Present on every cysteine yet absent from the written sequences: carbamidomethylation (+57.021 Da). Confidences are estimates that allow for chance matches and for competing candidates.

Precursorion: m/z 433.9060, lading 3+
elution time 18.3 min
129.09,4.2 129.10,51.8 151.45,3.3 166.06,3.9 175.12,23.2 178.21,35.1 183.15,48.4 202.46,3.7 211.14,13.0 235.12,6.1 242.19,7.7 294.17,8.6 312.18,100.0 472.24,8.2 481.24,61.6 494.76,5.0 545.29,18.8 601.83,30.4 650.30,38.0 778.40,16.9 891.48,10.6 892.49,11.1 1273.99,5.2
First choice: PLKPHGSRDHR
Confidence: 0.99
Precursor error: +0.4 ppm
Bonds covered: 5 of 10
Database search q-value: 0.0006
Neutral mass: 1298.696 Da
Peptide ends: one end was not made by the enzyme
Fragment matches:
  175.12 y1
  183.15 a2
  211.14 b2
  235.12 internal-PH
  242.19 internal-LK
  294.17 y2-H2O
  312.18 y2
  472.24 y8-H2O++
  481.24 y8++
  545.29 y9++
  601.83 y10++
  650.30 internal-PHGSRD

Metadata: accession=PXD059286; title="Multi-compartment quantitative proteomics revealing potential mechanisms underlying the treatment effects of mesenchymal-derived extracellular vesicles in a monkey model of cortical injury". Taxon: Macaca mulatta. Aged female rhesus monkeys received a cortical injury to the hand area of primary motor cortex and were given intravenous vehicle (PBS) or mesenchymal stromal cell-derived extracellular vesicles; brain tissue, CSF and plasma proteomes were profiled over time. These runs are depleted plasma collected 14 days after injury, before the second infusion, from six monkeys. Proteins were digested with trypsin. Fragmentation was carried out by HCD, with Orbitrap Fusion Lumos as the instrument.